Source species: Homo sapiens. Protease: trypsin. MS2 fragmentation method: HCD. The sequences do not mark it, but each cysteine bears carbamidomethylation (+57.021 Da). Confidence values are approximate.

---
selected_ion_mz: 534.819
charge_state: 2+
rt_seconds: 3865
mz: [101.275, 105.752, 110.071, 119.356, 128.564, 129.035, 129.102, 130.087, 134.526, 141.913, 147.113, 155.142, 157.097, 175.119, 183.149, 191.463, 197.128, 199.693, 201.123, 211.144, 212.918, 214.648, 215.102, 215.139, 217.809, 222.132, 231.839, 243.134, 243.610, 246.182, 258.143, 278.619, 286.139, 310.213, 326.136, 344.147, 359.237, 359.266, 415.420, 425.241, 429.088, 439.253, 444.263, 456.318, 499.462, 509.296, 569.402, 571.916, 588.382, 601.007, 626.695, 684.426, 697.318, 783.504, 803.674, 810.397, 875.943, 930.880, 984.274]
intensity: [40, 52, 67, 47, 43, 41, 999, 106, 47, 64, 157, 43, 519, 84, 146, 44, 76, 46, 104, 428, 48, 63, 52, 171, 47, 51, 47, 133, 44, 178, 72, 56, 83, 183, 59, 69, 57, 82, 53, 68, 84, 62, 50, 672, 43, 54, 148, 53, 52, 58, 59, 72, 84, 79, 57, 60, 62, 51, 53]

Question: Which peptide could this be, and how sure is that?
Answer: (carb)-LEVDIPLVK
Estimated probability: 99%

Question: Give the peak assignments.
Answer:
mz,ion
129.10,a1
130.09,y1-NH3
147.11,y1
157.10,b1
183.15,int. IP-CO
211.14,int. IP
215.10,int. VD
246.18,y2
258.14,a2
286.14,b2
310.21,int. PLV
326.14,int. EVD-H2O
344.15,int. EVD
359.27,y3
425.24,int. VDIP
439.25,int. DIPL
456.32,y4
569.40,y5
684.43,y6
783.50,y7

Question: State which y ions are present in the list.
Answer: y1, y2, y3, y4, y5, y6 and y7.

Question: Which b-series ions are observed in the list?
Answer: b1 and b2.

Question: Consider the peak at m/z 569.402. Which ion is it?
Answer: m/z 569.402 is y5: the last 5 residues (IPLVK), charge 1+.

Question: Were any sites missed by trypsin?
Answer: None were missed.